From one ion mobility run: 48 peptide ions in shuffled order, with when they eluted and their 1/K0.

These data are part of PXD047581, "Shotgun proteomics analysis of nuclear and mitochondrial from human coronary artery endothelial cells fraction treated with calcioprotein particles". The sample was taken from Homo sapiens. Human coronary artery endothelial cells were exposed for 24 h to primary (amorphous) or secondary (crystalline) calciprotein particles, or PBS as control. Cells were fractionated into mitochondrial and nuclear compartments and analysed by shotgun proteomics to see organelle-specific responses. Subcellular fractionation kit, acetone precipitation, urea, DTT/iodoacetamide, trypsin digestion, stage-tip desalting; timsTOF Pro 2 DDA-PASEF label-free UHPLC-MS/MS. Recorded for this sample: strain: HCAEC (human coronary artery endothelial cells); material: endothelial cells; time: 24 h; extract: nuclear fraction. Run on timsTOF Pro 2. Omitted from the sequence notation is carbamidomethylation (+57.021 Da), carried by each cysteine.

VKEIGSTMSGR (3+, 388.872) RT 8.5 min; 1/K0 = 0.703
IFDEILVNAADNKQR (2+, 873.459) RT 31.6 min; 1/K0 = 1.166
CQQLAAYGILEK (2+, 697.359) RT 29.1 min; 1/K0 = 0.968
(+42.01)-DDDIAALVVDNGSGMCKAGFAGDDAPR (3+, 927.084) RT 45.5 min; 1/K0 = 1.056
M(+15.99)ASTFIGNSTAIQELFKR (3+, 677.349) RT 42.2 min; 1/K0 = 0.921
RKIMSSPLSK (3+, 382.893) RT 9.0 min; 1/K0 = 0.706
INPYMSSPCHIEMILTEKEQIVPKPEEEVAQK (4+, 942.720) RT 39.7 min; 1/K0 = 1.052
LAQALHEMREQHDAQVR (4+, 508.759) RT 10.8 min; 1/K0 = 0.824
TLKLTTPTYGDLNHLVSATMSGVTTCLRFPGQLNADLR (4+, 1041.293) RT 51.1 min; 1/K0 = 1.116
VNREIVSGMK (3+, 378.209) RT 10.0 min; 1/K0 = 0.685
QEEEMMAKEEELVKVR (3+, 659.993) RT 23.6 min; 1/K0 = 0.903
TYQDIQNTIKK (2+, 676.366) RT 12.9 min; 1/K0 = 0.973
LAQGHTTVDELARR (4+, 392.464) RT 11.2 min; 1/K0 = 0.741
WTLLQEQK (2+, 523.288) RT 24.4 min; 1/K0 = 0.853
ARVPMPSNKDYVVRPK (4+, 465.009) RT 14.0 min; 1/K0 = 0.778
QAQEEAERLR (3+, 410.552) RT 8.0 min; 1/K0 = 0.714
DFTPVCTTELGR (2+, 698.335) RT 28.3 min; 1/K0 = 0.963
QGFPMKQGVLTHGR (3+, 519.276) RT 14.5 min; 1/K0 = 0.820
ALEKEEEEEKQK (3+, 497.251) RT 7.0 min; 1/K0 = 0.731
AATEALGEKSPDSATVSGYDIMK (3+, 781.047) RT 27.2 min; 1/K0 = 0.926
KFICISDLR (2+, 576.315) RT 24.3 min; 1/K0 = 0.918
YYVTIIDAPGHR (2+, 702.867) RT 24.7 min; 1/K0 = 1.023
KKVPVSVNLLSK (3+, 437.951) RT 16.6 min; 1/K0 = 0.780
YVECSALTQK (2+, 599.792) RT 12.6 min; 1/K0 = 0.915
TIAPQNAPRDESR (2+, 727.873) RT 8.3 min; 1/K0 = 0.995
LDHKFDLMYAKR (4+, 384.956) RT 16.4 min; 1/K0 = 0.715
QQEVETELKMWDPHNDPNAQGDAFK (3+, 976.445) RT 31.4 min; 1/K0 = 1.051
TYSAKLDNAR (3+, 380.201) RT 8.3 min; 1/K0 = 0.724
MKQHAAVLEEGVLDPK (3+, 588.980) RT 18.3 min; 1/K0 = 0.851
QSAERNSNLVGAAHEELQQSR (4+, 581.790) RT 15.2 min; 1/K0 = 0.872
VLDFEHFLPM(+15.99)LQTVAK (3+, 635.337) RT 48.3 min; 1/K0 = 0.832
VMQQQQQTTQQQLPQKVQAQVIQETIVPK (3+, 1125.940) RT 34.1 min; 1/K0 = 1.104
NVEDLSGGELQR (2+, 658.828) RT 18.2 min; 1/K0 = 0.926
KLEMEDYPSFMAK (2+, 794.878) RT 29.4 min; 1/K0 = 1.047
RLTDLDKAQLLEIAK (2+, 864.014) RT 30.9 min; 1/K0 = 1.197
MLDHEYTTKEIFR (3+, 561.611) RT 20.3 min; 1/K0 = 0.840
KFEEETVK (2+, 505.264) RT 8.1 min; 1/K0 = 0.811
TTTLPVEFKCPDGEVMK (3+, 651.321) RT 30.9 min; 1/K0 = 0.876
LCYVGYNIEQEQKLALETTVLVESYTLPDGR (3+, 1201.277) RT 52.1 min; 1/K0 = 1.150
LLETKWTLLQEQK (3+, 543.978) RT 31.4 min; 1/K0 = 0.809
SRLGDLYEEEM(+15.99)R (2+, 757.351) RT 17.0 min; 1/K0 = 0.992
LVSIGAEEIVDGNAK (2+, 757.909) RT 30.6 min; 1/K0 = 1.015
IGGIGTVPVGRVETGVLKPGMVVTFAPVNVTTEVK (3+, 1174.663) RT 46.7 min; 1/K0 = 1.276
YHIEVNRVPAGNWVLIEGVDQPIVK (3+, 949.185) RT 43.1 min; 1/K0 = 1.038
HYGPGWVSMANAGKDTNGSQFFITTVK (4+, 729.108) RT 37.5 min; 1/K0 = 0.999
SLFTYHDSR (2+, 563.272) RT 14.1 min; 1/K0 = 0.901
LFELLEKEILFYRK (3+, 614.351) RT 46.9 min; 1/K0 = 0.875
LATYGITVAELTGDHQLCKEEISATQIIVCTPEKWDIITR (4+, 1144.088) RT 49.9 min; 1/K0 = 1.189